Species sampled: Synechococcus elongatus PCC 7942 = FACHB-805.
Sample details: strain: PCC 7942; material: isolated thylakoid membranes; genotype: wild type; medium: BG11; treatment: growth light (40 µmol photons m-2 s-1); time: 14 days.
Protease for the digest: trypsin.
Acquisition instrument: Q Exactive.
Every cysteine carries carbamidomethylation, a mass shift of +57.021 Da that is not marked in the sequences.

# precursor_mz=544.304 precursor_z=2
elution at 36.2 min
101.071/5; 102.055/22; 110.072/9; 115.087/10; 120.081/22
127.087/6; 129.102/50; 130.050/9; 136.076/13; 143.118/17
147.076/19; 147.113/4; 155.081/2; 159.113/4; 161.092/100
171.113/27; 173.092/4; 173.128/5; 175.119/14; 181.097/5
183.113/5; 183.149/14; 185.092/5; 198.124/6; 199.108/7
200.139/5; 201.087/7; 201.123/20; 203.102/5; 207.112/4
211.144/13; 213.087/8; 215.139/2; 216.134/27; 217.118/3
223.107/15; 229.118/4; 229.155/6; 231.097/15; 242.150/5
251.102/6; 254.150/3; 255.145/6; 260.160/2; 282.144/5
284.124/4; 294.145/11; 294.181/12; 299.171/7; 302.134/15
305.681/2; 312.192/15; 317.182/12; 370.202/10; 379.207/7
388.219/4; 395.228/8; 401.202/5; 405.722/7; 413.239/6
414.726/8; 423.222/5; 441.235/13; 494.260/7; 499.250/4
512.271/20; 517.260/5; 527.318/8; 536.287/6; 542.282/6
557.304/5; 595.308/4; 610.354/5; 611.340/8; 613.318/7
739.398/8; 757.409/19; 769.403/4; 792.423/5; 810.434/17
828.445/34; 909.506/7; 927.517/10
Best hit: SKTPLTEAVAA
Certainty: 99%
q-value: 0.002
Specificity: one end was not made by the enzyme
Labelled peaks:
102.055	imm(E)
161.092	y(2)
198.124	b(2)-H2O
199.108	b(2)-NH3
216.134	b(2)
242.150	y(3)-H2O
260.160	y(3)
284.124	int(TEA-H2O)
294.181	int(TPL-H2O)
299.171	b(3)-H2O
302.134	int(TEA)
305.681	b(6)-H2O^2+
312.192	int(TPL)
317.182	b(3)
370.202	b(7)-H2O^2+
379.207	b(7)^2+
401.202	int(TEAV)
405.722	b(8)-H2O^2+
413.239	int(TPLT)
414.726	b(8)^2+
441.235	int(PLTE)
512.271	int(PLTEA)
527.318	b(5)
610.354	b(6)-H2O
611.340	b(6)-NH3
739.398	b(7)-H2O
757.409	b(7)
810.434	b(8)-H2O
828.445	b(8)
909.506	b(9)-H2O
927.517	b(9)